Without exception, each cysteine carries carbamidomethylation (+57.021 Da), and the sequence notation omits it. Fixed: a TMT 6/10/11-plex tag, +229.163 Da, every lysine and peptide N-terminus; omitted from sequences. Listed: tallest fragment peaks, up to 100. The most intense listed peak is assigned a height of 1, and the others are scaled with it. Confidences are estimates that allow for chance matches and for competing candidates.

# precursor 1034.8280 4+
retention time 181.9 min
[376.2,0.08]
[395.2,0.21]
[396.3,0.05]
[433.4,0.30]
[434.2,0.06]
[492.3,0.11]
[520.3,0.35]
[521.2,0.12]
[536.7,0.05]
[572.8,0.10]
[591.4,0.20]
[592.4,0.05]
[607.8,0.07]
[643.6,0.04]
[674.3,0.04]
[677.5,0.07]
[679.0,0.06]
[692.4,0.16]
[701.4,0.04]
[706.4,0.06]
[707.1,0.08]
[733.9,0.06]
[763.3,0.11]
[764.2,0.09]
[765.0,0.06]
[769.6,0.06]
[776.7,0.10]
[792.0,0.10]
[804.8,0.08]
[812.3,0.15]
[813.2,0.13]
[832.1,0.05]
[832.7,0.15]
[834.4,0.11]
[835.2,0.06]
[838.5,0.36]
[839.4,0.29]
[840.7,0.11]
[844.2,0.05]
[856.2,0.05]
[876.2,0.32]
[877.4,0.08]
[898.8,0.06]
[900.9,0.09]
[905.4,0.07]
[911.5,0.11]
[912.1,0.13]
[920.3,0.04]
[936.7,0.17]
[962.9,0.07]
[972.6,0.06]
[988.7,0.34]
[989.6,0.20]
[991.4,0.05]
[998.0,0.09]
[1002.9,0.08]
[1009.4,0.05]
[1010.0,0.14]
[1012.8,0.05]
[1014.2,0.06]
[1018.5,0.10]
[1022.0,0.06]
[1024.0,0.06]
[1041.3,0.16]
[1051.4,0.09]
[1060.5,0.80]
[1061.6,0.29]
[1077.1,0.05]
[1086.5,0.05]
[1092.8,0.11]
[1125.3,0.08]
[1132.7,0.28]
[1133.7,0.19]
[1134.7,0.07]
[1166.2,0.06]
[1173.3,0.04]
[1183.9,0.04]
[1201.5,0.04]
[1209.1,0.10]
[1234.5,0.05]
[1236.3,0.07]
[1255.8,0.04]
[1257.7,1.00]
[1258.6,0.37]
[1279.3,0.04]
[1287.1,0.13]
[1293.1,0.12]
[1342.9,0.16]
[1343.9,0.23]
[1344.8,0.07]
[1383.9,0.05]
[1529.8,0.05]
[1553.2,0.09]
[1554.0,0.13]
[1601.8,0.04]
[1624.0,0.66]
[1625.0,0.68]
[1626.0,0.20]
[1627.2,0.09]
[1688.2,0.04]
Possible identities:
1) YFLDPAPVPLPIAPPAEPPAPVGPATAAAAAAAAATASGK 90%
Modified residues: only the fixed ones
Chemical formula: C187[13C]8H305N43[15N]2O53
Precursor mass error: +1.6 ppm
Matched intensity: 42%
Backbone bonds with an ion: 12 of 39
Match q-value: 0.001
Organism: Paratrimastix pyriformis
Labelled peaks:
* 376.2 = y1 +K
* 433.4 = y2 +G
* 520.3 = y3 +S
* 591.4 = y4 +A
* 692.4 = y5 +T
* 1060.5 = y23²⁺
* 1209.1 = y26²⁺ +PAE
* 1257.7 = y27²⁺ +P
* 1293.1 = y28²⁺ +A
* 936.7 = b6
* 1132.7 = b8 +PV
* 1342.9 = b10 +PL
* 1624.0 = b13 +PIA
* 1343.9 = b25-H2O²⁺
* 434.2 = y2 13C
* 521.2 = y3 13C
* 592.4 = y4 13C
* 1133.7 = b8 13C
* 1625.0 = b13 13C

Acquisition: organism=Paratrimastix pyriformis. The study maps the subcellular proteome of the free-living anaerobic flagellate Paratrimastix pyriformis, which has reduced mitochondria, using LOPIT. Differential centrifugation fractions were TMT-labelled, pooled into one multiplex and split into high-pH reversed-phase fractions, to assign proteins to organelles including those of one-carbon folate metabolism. Differential centrifugation fractions (9 pellets plus cytosol); SP3 trypsin digestion; TMT10plex labelling; pooled and high-pH reversed-phase fractionated into 8 fractions; nanoLC on 50 cm EASY-Spray column, Orbitrap Fusion SPS-MS3. Conditions of this sample: material: cells; tmt channels: differential centrifugation subcellular fractions (LOPIT). Digestion was done with trypsin. Instrument = Orbitrap Fusion; fragmentation = CID. MS2 resolution: low (0.5 m/z tolerance).